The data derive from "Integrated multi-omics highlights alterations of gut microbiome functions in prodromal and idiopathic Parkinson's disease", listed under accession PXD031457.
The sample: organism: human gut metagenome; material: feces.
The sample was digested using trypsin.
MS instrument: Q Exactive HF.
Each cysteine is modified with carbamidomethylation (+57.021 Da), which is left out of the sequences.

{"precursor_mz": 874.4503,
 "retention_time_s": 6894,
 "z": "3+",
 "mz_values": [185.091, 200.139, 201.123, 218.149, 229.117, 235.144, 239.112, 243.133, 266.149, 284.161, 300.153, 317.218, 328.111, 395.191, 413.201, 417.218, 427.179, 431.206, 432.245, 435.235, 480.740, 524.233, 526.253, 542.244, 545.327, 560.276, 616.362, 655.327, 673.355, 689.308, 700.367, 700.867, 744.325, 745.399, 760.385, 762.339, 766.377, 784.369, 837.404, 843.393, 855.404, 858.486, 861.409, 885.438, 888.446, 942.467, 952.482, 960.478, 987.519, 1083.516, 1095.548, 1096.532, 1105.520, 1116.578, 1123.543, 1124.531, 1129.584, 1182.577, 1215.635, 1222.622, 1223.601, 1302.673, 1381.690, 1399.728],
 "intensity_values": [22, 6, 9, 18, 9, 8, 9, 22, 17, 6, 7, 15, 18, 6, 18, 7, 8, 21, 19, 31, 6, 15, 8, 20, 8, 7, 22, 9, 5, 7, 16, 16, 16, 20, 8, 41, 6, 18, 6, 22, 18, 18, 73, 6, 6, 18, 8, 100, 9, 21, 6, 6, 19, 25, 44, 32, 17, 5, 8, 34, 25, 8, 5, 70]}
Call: HTPVPDDVVYVPSVEELEALDVAK
P(correct): 99%
Alternative assignments: nothing close
PTMs: none | Calculated mass: 2620.3272 Da | Bond coverage: 18 of 23 | Neutral mass: 2620.329 Da
Identified fragments:
y2	218.15
y3	317.22
y4	432.25
y5	545.33
y6	616.36
y7	745.40
y8	858.49
y9	987.52
y10	1116.58
y11	1215.64
y12	1302.67
y13	1399.73
y13^2	700.37
b2	239.11
b4	435.24
b7	762.34
b8	861.41
b8^2	431.21
b9	960.48
b9^2	480.74
b10	1123.54
b11	1222.62
b20^2	1095.55
y2-H2O	200.14
y2-NH3	201.12
b4-H2O	417.22
b7-H2O	744.33
b8-H2O	843.39
b9-H2O	942.47
b10-H2O	1105.52
internal PS	185.09
internal VE	229.12
internal EL	243.13
internal VPS-H2O	266.15
internal VPS	284.16
internal ALD	300.15
internal PDD	328.11
internal PSVE	413.20
internal VPDD	427.18
internal PVPDD	524.23
internal PDDVV	526.25
internal PSVEE	542.24
internal PSVEEL	655.33
internal PDDVVY	689.31
y13^2 13C	700.87
b10 13C	1124.53